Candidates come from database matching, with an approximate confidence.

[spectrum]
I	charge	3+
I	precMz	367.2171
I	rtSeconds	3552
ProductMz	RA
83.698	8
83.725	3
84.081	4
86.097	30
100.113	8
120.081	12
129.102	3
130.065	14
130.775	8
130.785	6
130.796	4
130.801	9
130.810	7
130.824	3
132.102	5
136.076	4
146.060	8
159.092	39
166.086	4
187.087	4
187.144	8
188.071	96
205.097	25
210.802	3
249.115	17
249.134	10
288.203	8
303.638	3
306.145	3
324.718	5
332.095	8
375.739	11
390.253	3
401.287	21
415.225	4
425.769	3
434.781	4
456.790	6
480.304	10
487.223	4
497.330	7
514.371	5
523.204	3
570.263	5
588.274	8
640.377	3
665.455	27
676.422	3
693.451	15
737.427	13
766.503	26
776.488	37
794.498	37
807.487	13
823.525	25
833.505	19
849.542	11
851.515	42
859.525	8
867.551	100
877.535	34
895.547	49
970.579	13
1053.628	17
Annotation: 205.097 = y1, 306.145 = y2, 497.330 = b4, 693.451 = b6, 794.498 = b7, 895.547 = b8, 187.087 = y1-18, 480.304 = b4-17, 676.422 = b6-17, 776.488 = b7-18, 877.535 = b8-18, 665.455 = a6, 766.503 = a7, 867.551 = a8, 86.097 = imm(L/I), 159.092 = imm(W)
Suggested sequence: RARLPVTTW
Probability correct: 0.99
Other contenders: none found
Modifications: none
Chemical formula: C50H82N16O12
Precursor mass error: -0.3 ppm
Bond coverage: 4 of 8
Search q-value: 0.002
Source protein: Apolipoprotein L3 (APOL3, O95236)
Species: Homo sapiens
Observed mass: 1098.629 Da
Order taken from the database: R1-L4, P5-V6
Probably mixed in: TRDNTLIRI (3+), giving 132.102 = y1, 288.203 = y2, 401.287 = y3, 487.223 = b4, 514.371 = y4, 588.274 = b5

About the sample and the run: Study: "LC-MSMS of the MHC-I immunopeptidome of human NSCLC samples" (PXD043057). In terms of species, the sample is from Homo sapiens. Experimental condition: material: lung tumor tissue; clinical group: non-small cell lung carcinoma; extract: MHC class I immunoprecipitation (W6/32), eluted peptides. These are peptides measured without any protease digest. Instrument for these spectra: orbitrap.